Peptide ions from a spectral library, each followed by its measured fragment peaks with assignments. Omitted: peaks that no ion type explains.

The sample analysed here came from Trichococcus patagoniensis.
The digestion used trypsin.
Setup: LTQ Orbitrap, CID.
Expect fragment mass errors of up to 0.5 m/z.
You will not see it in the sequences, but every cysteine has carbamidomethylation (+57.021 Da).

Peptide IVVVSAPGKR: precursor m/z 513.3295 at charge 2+
Peak: 615.21 / 100.0 y6
Peak: 407.17 / 78.3 y8^2
Peak: 813.38 / 64.9 y8
Peak: 714.44 / 35.2 y7
Peak: 504.06 / 26.2 precursor-H2O^2
Peak: 528.24 / 15.5 y5
Peak: 383.14 / 13.3 a4
Peak: 284.19 / 8.7 a3
Peak: 308.28 / 4.8 y6^2
Peak: 569.48 / 4.2 b6
Probability correct: 99%